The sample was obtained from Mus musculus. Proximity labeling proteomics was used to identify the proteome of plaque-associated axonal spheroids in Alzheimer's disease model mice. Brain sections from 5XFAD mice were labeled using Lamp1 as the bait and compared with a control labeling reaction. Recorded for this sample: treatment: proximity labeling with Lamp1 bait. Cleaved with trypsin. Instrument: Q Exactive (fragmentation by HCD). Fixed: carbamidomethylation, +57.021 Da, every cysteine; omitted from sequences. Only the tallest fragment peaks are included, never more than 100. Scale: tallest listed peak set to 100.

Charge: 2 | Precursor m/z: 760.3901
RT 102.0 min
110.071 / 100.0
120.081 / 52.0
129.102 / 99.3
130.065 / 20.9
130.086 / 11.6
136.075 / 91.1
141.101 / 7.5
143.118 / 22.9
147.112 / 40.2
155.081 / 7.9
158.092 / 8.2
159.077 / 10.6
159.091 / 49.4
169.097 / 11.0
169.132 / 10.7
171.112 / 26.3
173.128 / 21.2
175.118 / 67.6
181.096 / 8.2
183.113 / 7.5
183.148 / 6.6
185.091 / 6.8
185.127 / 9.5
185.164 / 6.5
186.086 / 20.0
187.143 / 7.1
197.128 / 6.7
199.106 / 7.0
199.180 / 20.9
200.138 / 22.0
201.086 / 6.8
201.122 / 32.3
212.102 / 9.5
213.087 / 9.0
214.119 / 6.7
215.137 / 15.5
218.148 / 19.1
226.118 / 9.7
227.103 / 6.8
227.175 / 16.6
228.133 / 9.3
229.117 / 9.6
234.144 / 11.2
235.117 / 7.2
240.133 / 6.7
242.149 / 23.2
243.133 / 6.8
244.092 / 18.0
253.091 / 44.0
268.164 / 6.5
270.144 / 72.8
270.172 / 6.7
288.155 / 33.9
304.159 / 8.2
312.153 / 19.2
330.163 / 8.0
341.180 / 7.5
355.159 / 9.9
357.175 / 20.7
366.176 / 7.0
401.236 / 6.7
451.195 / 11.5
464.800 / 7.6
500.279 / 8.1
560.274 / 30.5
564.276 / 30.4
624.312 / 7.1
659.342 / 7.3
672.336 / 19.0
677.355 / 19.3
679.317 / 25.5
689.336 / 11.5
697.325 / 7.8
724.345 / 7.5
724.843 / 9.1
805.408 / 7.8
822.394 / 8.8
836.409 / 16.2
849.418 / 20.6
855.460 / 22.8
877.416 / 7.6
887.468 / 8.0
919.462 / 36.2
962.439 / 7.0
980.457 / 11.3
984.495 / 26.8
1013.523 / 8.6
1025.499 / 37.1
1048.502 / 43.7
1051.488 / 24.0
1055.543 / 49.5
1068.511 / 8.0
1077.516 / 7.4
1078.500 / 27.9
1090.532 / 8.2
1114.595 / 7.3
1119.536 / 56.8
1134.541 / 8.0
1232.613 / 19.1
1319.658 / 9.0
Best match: SSLLAENQILM[+15.9949]ER, probability 0.95
Molecular formula: C63H110N18O23S; Theoretical neutral mass: 1518.7712 Da; Bond coverage: 10 of 12; Source protein: Protein Hook homolog 3 (Hook3, Q8BUK6); Position in protein: 214-226; Observed mass: 1518.766 Da; Stretches of unproven order: S1-L3
Assigned peaks: 158.092 -> y1-NH3, 175.118 -> y1, 270.144 -> b3-H2O, 288.155 -> b3, 304.159 -> y2, 401.236 -> b4, 451.195 -> y3, 500.279 -> y4-CH4SO, 560.274 -> y9 2+, 564.276 -> y4, 659.342 -> y5-H2O, 677.355 -> y5, 805.408 -> y6, 855.460 -> y7-CH4SO, 919.462 -> y7, 1048.502 -> y8, 1055.543 -> y9-CH4SO, 1119.536 -> y9, 1232.613 -> y10